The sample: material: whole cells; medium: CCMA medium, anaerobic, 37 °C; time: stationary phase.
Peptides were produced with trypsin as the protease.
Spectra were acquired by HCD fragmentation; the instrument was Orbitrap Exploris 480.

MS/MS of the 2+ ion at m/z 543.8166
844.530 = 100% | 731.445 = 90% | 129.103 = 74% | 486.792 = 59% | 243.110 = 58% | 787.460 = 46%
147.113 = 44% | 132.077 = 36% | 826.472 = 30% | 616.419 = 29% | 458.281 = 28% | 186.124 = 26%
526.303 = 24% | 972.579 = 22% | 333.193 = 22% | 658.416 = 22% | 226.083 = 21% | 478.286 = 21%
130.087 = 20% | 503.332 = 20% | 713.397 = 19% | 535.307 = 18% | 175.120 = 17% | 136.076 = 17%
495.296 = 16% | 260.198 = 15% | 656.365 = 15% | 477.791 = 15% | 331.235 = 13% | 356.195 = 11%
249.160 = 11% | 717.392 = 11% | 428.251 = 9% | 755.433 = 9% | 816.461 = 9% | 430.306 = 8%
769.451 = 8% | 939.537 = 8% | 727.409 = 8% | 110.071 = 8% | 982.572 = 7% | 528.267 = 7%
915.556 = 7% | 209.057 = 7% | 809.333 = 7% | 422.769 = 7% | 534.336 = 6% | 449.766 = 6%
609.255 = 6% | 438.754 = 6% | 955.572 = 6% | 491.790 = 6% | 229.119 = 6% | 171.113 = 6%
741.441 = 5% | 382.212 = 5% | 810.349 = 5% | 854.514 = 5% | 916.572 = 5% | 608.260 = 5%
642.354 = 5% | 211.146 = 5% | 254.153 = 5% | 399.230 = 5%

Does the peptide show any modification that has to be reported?
No modifications to list.

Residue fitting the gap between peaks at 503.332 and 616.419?
gap=113.087; residue=leucine or isoleucine (L/I); residue mass=113.084

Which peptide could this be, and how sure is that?
NQIDLSLKR (very likely, 90%)

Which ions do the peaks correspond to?
- y1, 175.120
- y4, 503.332
- y5, 616.419
- y6, 731.445
- y7, 844.530
- y7 2+, 422.769
- y8, 972.579
- y8 2+, 486.792
- b2, 243.110
- b3, 356.195
- y8-NH3, 955.572
- y8-H2O 2+, 477.791
- y8-NH3 2+, 478.286
- b2-NH3, 226.083
- p-NH3 2+, 535.307
- internal-ID, 229.119
Probable second peptide in the scan: LGKEDIVAIK (2+, m/z 543.33): y1 147.113, b2 171.113, y2 260.198, y3 331.235, b4 428.251, y4 430.306, b6 656.365, y6 658.416, b7 755.433, y7 787.460, b8 826.472, y8 915.556